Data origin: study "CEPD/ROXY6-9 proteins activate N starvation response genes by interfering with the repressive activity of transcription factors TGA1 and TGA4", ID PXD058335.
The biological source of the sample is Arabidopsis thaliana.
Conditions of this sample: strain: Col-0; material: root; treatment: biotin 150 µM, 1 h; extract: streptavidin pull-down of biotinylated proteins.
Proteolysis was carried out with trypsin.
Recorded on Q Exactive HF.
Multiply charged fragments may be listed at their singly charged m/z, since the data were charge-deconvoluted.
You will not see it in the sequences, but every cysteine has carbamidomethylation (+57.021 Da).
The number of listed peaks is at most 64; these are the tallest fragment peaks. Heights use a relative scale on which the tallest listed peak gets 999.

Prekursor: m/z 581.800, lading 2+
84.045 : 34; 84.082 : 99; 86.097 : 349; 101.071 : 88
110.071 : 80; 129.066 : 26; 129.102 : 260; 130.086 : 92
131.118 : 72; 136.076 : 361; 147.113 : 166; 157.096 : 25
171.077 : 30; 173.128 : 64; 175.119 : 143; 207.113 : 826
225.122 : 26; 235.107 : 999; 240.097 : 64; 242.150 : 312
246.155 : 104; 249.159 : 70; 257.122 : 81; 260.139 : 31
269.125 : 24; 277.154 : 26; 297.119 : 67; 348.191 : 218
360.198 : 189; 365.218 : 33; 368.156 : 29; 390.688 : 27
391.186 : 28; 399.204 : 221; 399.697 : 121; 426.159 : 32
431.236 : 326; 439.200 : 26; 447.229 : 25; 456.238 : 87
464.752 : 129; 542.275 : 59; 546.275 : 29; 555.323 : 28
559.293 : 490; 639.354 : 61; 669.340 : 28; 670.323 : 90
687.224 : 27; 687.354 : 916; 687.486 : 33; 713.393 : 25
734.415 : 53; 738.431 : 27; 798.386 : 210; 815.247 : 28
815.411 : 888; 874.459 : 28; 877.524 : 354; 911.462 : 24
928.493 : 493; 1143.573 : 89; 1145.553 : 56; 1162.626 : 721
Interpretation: AYLQQQANAR
Assignment confidence: 99%
Chemical formula: C49H79N17O16 | Monoisotopic mass: 1161.5891 Da | Backbone bonds with an ion: 8 of 9 | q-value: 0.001 | Precursor neutral mass: 1161.585 Da
Annotated peaks:
  84.05 Imm-Q-17
  86.10 Imm-L/I
  101.07 Imm-Q
  136.08 Imm-Y
  175.12 y(1)
  207.11 a(2)
  235.11 b(2)
  242.15 internal LQ
  246.16 y(2)
  249.16 internal YL-28
  257.12 internal QQ
  277.15 internal YL
  348.19 b(3)
  360.20 y(3)
  399.70 y(7)-17^2
  431.24 y(4)
  456.24 y(8)-17^2
  464.75 y(8)^2
  559.29 y(5)
  670.32 y(6)-17
  687.35 y(6)
  798.39 y(7)-17
  815.41 y(7)
  911.46 y(8)-17
  928.49 y(8)